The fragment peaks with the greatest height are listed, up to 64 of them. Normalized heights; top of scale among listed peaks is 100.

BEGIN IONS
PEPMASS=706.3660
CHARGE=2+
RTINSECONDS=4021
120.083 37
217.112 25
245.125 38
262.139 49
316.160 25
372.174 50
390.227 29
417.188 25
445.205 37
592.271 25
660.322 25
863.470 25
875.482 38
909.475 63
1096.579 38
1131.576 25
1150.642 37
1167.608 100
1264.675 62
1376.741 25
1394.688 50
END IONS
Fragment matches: 120.083 immonium F | 245.125 b2 | 262.139 y2 | 316.160 b3 | 445.205 internal-PAFE | 592.271 b5 | 1096.579 y9 | 1167.608 y10 | 1264.675 y11
Interpretation: FPAFELGFLQKD (0.90)
Elemental formula: C69H98N14O18
Precursor error: -0.6 ppm
Cleavages seen: 5 of 11
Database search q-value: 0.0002
Protein's organism: Mus musculus
Precursor neutral mass: 1410.717 Da

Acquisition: Organism(s): Mus musculus. The study sets up a method to isolate brain capillaries from a single mouse brain for proteomic analysis of the blood-brain barrier. This deposit holds the adult mouse data: brain capillary fractions and whole brain lysates, later compared with neonatal capillary fractions. Experimental condition: time: adult. Digest: trypsin. Measurements were performed with TripleTOF 5600 as the instrument.